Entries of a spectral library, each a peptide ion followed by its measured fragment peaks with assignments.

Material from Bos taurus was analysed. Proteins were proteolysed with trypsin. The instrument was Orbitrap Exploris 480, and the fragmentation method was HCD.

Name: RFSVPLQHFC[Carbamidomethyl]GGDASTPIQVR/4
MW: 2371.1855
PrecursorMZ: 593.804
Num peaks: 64
110.071 392 immonium H
115.086 78
120.081 280 immonium F
129.102 637
130.086 104
136.076 134
147.113 236
159.092 64
159.113 692 internal-SV-CO
171.076 75
173.128 142
175.119 164 y1
183.149 166 internal-PL-CO
187.107 178 internal-SV
199.108 90 internal-TP
201.123 85
211.144 89 internal-PL
226.118 94
227.103 113
243.133 83
260.139 138
275.208 74
288.134 102
306.695 479 y5²⁺
339.202 65 internal-PLQ
356.071 105
357.218 62 y6²⁺
385.245 78
402.246 262 y3
462.282 84 a4
483.268 166 b8²⁺
490.276 314 b4
515.330 298 y4
532.287 573
556.803 109 b9²⁺
572.287 70
585.048 87
612.382 999 y5
622.820 67
631.346 72
636.819 149 b10²⁺
665.330 109 b11²⁺
668.399 64
674.237 65
684.881 133
693.840 121 b12²⁺
700.415 121 b6
713.431 61 y6
749.403 126
751.354 723 b13²⁺
764.441 143
768.477 370
786.871 139 b14²⁺
797.927 481
800.475 74 a7
821.383 269 b15-H2O²⁺
821.885 299 b15-H2O²⁺ 13C
828.474 310 b7
850.499 76
859.504 145
921.539 92
965.534 126 b8
1012.430 63
1112.600 79 b9
Probability: 99%

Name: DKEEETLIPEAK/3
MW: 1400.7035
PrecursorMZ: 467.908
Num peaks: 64
110.071 269
120.081 297
129.102 417 y1-H2O
130.086 113 y1-NH3
136.076 174
141.102 37
143.118 95
147.113 198 y1
167.093 35
169.097 32
171.113 58
173.128 60
175.119 122
187.108 39
187.144 59 internal-TL-CO
197.129 40 internal-TL-H2O
199.108 113
199.180 45
200.139 74 y2-H2O
201.123 50 y2-NH3
215.139 43 internal-TL
218.150 450 y2
222.626 193 y4²⁺
226.118 40 b2-H2O
227.103 237 b2-NH3
244.129 42 b2
258.144 43 internal-KE
298.140 183 internal-PEA
316.150 38
326.698 90
329.182 122 y3-H2O
347.192 69 y3
355.161 42 b3-H2O
373.171 59 b3
383.241 76
400.195 41
408.223 36
426.236 36 y4-H2O
444.245 999 y4
456.208 34
458.235 61
458.308 42
461.233 37
471.172 32
502.215 57 b4
517.239 37
557.330 193 y5
585.251 39
587.308 34
613.247 44 b5-H2O
623.312 33
631.255 83 b5
649.383 35
652.389 57
670.416 44 y6
696.368 44
714.295 186 b6-H2O
732.304 147 b6
765.472 51
806.477 88
809.367 32
817.387 44
827.377 121 b7-H2O
845.390 141 b7
Probability: 99%